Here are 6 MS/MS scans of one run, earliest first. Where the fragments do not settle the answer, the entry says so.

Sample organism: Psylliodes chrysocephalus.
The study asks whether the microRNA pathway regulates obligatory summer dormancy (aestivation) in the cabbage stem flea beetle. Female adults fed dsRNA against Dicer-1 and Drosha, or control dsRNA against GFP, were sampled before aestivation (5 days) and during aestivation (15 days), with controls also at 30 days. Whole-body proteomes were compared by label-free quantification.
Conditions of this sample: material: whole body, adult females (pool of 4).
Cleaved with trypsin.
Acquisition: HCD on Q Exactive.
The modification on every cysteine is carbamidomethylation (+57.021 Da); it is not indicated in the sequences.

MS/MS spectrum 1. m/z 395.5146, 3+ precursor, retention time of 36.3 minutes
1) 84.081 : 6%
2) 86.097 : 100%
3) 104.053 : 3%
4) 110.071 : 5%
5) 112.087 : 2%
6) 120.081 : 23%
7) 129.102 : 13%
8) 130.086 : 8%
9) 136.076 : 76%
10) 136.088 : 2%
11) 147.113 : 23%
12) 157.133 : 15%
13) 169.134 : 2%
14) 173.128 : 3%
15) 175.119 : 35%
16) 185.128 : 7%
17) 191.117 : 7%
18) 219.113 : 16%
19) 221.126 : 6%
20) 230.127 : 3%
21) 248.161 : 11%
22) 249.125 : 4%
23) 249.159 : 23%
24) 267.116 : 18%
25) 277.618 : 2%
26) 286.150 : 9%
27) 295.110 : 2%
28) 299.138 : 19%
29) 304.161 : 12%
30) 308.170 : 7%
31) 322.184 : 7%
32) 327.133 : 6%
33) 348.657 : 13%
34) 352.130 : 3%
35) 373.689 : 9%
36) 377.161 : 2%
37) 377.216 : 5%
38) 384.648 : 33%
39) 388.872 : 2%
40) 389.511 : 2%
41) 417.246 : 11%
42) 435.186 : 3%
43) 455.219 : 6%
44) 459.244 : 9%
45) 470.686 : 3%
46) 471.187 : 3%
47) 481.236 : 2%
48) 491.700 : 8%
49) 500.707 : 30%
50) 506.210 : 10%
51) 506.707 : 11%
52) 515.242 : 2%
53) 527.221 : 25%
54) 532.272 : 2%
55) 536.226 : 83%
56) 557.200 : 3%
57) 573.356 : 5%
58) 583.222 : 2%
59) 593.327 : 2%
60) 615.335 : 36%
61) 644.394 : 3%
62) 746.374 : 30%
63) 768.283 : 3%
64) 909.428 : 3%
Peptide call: LAMVEADLER, carrying a calcium ion in place of two protons (+37.947 Da) at an undetermined site 0.90
Species: Psylliodes chrysocephalus | Neutral mass: 1183.522 Da
Annotated peaks:
| m/z | ion |
|---|---|
| 86.097 | imm(L/I) |
| 104.053 | imm(M) |
| 112.087 | imm(R-NH3) |
| 157.133 | a2+ |
| 175.119 | y1+ |
| 185.128 | b2+ |
| 286.150 | y2-H2O+ |
| 304.161 | y2+ |
| 389.511 | precursor-H2O+++ |
| 417.246 | y3+ |
| 435.186 | y7++ |
| 491.700 | y8-H2O++ |
| 500.707 | y8++ |
| 515.242 | y4-NH3+ |
| 527.221 | y9-H2O++ |
| 532.272 | y4+ |
| 536.226 | y9++ |
| 768.283 | b7+ |

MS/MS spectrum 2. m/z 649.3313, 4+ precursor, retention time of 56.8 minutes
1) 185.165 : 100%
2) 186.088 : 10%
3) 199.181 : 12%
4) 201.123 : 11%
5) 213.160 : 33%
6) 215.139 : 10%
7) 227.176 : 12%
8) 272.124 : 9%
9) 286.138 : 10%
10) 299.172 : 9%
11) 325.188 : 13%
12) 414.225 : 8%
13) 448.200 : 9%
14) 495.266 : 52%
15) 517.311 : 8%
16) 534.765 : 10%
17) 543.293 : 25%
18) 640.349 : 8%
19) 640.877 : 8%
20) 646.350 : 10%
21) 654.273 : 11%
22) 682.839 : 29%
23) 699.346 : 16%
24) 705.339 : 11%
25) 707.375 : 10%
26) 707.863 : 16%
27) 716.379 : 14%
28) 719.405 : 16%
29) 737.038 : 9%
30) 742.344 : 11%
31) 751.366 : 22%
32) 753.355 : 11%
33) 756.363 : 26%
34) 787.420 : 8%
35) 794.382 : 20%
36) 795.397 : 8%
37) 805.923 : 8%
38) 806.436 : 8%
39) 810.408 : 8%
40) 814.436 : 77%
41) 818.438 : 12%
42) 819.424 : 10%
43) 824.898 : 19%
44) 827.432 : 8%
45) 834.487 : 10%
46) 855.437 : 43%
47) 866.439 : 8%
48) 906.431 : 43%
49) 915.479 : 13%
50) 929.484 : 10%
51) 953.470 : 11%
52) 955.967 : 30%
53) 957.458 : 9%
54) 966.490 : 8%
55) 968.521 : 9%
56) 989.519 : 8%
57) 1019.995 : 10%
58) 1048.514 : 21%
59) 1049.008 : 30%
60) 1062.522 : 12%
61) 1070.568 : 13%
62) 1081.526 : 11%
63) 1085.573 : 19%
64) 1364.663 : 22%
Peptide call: LVGDLGQVYFHPYDLRDEESIK selected as M+1 0.90
Calculated monoisotopic mass: 2592.2860 Da | Intensity explained: 46% | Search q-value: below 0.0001 | Species: Psylliodes chrysocephalus | Neutral mass: 2593.296 Da (M+1 peak)
Annotated peaks:
| m/z | ion |
|---|---|
| 185.165 | a2+ |
| 213.160 | b2+ |
| 272.124 | internal VGD |
| 286.138 | internal GDL |
| 299.172 | internal LGQ |
| 448.200 | internal YFH |
| 495.266 | y8++ |
| 682.839 | y11++ |
| 699.346 | y17+++ |
| 737.038 | y18+++ |
| 751.366 | y12++ |
| 794.382 | y20+++ |
| 824.898 | y13++ |
| 906.431 | y14++ |
| 955.967 | y15++ |
| 989.519 | y8+ |
| 1019.995 | y16++ |
| 1048.514 | y17++ |
| 1049.008 | y17++ isotope |
| 1364.663 | y11+ |

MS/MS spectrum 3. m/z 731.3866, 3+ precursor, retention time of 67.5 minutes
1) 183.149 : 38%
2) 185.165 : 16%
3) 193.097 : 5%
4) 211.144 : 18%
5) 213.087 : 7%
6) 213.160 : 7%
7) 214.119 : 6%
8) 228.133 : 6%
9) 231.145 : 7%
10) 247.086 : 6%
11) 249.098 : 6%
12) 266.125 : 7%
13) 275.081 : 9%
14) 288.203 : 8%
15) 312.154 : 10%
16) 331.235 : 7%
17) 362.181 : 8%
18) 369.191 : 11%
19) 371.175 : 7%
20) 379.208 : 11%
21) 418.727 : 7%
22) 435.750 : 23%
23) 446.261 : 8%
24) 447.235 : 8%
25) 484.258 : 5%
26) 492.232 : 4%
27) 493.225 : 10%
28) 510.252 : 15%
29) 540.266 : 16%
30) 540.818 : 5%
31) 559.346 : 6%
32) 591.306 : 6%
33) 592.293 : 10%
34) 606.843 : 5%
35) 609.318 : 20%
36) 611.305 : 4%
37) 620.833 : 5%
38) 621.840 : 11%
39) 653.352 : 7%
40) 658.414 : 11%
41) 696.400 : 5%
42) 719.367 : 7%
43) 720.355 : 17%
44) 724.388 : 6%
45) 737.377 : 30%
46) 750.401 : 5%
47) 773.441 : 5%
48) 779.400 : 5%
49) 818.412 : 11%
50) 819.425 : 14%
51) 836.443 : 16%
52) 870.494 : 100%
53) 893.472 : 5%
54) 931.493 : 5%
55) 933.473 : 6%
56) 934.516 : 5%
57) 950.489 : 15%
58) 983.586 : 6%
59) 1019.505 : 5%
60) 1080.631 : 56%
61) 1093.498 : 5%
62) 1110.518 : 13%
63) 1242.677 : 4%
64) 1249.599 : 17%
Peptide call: QHLMVQVGGCPLPDVLDLAK selected as M+2 0.99
Calculated monoisotopic mass: 2189.1337 Da | Intensity explained: 83% | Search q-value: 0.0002 | Species: Psylliodes chrysocephalus | Neutral mass: 2191.138 Da (M+2 peak)
Annotated peaks:
| m/z | ion |
|---|---|
| 183.149 | internal PL-CO |
| 185.165 | internal VL-CO |
| 211.144 | internal PL |
| 213.087 | internal PD |
| 213.160 | internal VL |
| 214.119 | internal VGG |
| 228.133 | internal VQ |
| 249.098 | b2-NH3+ |
| 266.125 | b2+ |
| 275.081 | internal GGC |
| 312.154 | internal PDV |
| 331.235 | y3+ |
| 362.181 | b3-NH3+ |
| 369.191 | b6++ |
| 371.175 | internal CPL |
| 379.208 | b3+ |
| 418.727 | b7++ |
| 435.750 | y8++ |
| 446.261 | y4+ |
| 447.235 | b8++ |
| 493.225 | b4-NH3+ |
| 510.252 | b4+ |
| 540.266 | internal PDVLD |
| 540.818 | y10++ |
| 559.346 | y5+ |
| 591.306 | b5-H2O+ |
| 592.293 | b5-NH3+ |
| 609.318 | b5+ |
| 620.833 | y11++ |
| 653.352 | internal PDVLDL |
| 658.414 | y6+ |
| 719.367 | b6-H2O+ |
| 720.355 | b6-NH3+ |
| 737.377 | b6+ |
| 773.441 | y7+ |
| 819.425 | b7-NH3+ |
| 836.443 | b7+ |
| 870.494 | y8+ |
| 893.472 | b8+ |
| 950.489 | b9+ |
| 983.586 | y9+ |
| 1080.631 | y10+ |
| 1093.498 | b10-NH3+ |
| 1110.518 | b10+ |

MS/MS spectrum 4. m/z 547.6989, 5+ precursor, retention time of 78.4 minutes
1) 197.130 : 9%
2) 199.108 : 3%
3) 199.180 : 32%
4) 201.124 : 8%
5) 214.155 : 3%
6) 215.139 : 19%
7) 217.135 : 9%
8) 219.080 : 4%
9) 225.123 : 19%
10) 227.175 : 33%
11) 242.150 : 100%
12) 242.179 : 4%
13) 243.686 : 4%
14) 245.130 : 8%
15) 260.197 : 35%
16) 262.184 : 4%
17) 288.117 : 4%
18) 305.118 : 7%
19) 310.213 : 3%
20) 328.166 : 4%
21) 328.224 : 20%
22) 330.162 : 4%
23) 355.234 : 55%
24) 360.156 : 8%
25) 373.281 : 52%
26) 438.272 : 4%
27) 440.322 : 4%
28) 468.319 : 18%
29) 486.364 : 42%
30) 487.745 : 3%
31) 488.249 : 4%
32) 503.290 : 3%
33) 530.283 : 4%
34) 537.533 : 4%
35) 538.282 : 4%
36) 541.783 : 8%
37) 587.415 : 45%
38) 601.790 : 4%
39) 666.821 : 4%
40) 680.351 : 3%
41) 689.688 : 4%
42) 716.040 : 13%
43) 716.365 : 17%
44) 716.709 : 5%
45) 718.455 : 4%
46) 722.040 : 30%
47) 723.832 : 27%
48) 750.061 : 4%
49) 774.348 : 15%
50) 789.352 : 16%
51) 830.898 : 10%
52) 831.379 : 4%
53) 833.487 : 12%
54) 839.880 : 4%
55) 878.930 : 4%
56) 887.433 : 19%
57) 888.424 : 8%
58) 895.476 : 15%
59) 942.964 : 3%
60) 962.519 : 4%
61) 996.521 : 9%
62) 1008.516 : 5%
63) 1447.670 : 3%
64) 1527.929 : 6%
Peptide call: LQLLTPFDKWDGKDLEDMTILIK selected as M+2 0.99
Calculated monoisotopic mass: 2731.4506 Da | Intensity explained: 70% | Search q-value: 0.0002 | Species: Psylliodes chrysocephalus | Neutral mass: 2733.458 Da (M+2 peak)
Annotated peaks:
| m/z | ion |
|---|---|
| 197.130 | internal LT-H2O |
| 199.108 | internal TP |
| 199.180 | internal LL-CO |
| 214.155 | a2+ |
| 215.139 | internal LT |
| 217.135 | internal PF-CO |
| 225.123 | b2-NH3+ |
| 227.175 | internal LL |
| 242.150 | b2+ |
| 243.686 | y4++ |
| 245.130 | internal PF |
| 260.197 | y2+ |
| 310.213 | internal LLT-H2O |
| 328.224 | internal LLT |
| 355.234 | b3+ |
| 360.156 | internal PFD |
| 373.281 | y3+ |
| 440.322 | a4+ |
| 468.319 | b4+ |
| 486.364 | y4+ |
| 488.249 | internal PFDK |
| 587.415 | y5+ |
| 689.688 | y17+++ |
| 718.455 | y6+ |
| 722.040 | y18+++ |
| 789.352 | internal PFDKWD |
| 833.487 | y7+ |
| 962.519 | y8+ |

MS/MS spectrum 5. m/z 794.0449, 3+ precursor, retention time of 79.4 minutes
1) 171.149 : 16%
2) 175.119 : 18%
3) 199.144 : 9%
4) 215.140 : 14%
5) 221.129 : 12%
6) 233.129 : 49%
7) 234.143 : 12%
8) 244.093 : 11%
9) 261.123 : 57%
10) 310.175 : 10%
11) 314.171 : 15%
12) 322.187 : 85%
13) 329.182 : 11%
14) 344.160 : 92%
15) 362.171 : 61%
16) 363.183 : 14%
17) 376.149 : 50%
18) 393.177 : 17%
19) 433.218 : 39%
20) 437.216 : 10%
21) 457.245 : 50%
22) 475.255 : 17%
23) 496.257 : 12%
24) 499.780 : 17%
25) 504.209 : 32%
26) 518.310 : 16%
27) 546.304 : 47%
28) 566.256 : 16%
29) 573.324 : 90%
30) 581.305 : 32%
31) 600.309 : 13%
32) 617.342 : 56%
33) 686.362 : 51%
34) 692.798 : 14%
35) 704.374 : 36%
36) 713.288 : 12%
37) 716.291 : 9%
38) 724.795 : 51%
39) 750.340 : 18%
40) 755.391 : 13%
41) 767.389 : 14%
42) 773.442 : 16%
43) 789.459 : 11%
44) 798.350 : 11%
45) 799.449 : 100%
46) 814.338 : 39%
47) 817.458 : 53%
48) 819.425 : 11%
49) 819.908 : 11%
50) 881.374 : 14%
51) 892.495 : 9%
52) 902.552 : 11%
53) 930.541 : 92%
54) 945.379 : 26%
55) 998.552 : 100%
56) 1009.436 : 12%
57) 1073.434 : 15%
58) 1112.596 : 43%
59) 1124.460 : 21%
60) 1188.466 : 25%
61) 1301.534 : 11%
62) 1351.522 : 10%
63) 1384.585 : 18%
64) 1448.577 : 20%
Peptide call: VVDIVDN[Deamidated]PLLCDCELQWYK 0.20; alternatively VVDIVDNPLLCDCELQWYK selected as M+1 0.15; alternatively VVDIVDNPLLCDCELQ[Deamidated]WYK 0.15
The extra dalton could be deamidation or an isotope peak.
Neutral mass: 2379.113 Da
Annotated peaks, taking the likeliest candidate:
| m/z | ion |
|---|---|
| 171.149 | a2+ |
| 199.144 | b2+ |
| 310.175 | y2+ |
| 314.171 | b3+ |
| 496.257 | y3+ |
| 1009.436 | y7-NH3+ |
| 1124.460 | y8-NH3+ |
| 1301.534 | y9+ |

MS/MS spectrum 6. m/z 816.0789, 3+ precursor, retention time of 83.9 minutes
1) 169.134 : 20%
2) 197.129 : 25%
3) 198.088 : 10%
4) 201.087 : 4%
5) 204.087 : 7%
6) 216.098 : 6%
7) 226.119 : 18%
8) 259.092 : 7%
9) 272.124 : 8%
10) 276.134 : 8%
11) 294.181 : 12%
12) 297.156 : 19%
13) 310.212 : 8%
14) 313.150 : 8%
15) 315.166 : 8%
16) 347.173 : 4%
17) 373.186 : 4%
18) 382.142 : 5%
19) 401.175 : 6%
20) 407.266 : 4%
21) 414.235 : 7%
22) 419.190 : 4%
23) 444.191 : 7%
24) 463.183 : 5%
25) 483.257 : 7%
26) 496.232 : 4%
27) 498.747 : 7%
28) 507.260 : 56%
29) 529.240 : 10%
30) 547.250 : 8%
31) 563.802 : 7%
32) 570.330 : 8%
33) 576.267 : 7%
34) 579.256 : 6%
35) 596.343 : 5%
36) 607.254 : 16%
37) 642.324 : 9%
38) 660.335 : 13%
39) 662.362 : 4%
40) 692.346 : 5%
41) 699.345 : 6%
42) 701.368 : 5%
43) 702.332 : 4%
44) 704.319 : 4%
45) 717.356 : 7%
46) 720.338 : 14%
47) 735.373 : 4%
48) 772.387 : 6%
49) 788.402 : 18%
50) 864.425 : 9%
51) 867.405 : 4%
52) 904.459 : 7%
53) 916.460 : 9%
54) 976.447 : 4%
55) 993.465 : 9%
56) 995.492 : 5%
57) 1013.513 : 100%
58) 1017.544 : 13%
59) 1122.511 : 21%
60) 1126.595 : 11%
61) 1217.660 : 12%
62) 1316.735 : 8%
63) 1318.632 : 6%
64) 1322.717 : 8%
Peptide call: EAAFQLGFEEPVIPQSMYIFK selected as M+2 0.99
Calculated monoisotopic mass: 2443.2134 Da | Intensity explained: 77% | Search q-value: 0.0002 | Species: Psylliodes chrysocephalus | Neutral mass: 2445.215 Da (M+2 peak)
Annotated peaks:
| m/z | ion |
|---|---|
| 169.134 | internal PV-CO |
| 197.129 | internal PV |
| 198.088 | internal QS-H2O |
| 201.087 | b2+ |
| 216.098 | internal QS |
| 226.119 | internal PQ |
| 259.092 | internal EE |
| 272.124 | b3+ |
| 276.134 | internal FQ |
| 294.181 | y2+ |
| 310.212 | internal PVI |
| 313.150 | internal PQS |
| 347.173 | internal AFQ |
| 382.142 | internal SMY |
| 407.266 | y3+ |
| 419.190 | b4+ |
| 444.191 | internal PQSM |
| 463.183 | internal GFEE |
| 498.747 | y8-NH3++ |
| 507.260 | y8++ |
| 529.240 | b5-H2O+ |
| 547.250 | b5+ |
| 563.802 | y9++ |
| 570.330 | y4+ |
| 607.254 | internal PQSMY |
| 642.324 | b6-H2O+ |
| 660.335 | b6+ |
| 699.345 | b7-H2O+ |
| 701.368 | y5+ |
| 717.356 | b7+ |
| 720.338 | internal PQSMYI |
| 788.402 | y6+ |
| 864.425 | b8+ |
| 916.460 | y7+ |
| 976.447 | b9-NH3+ |
| 993.465 | b9+ |
| 1013.513 | y8+ |
| 1122.511 | b10+ |
| 1126.595 | y9+ |
| 1318.632 | b12+ |
| 1322.717 | y11+ |